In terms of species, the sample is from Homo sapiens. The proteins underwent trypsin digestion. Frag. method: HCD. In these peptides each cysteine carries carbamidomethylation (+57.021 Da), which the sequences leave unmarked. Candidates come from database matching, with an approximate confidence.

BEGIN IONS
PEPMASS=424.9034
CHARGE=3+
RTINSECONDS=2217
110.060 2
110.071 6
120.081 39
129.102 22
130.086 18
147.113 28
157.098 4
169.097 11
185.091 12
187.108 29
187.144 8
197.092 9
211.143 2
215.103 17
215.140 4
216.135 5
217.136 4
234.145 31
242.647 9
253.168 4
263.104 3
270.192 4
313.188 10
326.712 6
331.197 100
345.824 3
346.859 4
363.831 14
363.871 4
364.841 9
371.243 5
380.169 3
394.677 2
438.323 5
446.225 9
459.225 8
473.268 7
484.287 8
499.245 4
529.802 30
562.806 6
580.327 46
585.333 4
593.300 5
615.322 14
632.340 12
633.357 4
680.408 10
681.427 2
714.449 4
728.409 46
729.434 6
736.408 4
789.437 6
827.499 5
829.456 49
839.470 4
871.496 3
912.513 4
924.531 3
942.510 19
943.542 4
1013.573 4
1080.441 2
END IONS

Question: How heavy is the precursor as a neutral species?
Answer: 1271.688 Da = 3 × (m/z − 1.00728).

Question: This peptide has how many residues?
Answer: Residue count: 11.

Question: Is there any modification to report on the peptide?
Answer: Yes, it has acetylation on the N-terminus.

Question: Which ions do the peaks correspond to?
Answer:
- y1 +K, 147.113
- y2 +S, 234.145
- y3 +P, 331.197
- y4 +D, 446.225
- y5 +F, 593.300
- y8²⁺ +RPV, 473.268
- y9²⁺ +I, 529.802
- y10²⁺ +T, 580.327
- b2 +[Acetyl]-AT, 215.103
- b4 +IR, 484.287
- b4²⁺, 242.647
- b6 +PV, 680.408
- b8 +FD, 942.510
- y1-H2O, 129.102
- y1-NH3, 130.086
- y2-H2O, 216.135
- y3-H2O, 313.188
- y3-H2O²⁺, 157.098
- b2-H2O, 197.092
- a2, 187.108
- PS internal, 185.091
- TI-CO internal, 187.144
- TI internal, 215.140
- FD internal, 263.104
- IR internal, 270.192
- TIR internal, 371.243
- PVFD internal, 459.225
- imm(F), 120.081

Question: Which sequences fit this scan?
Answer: [Acetyl]-ATIRPVFDPSK
Posterior probability: 99%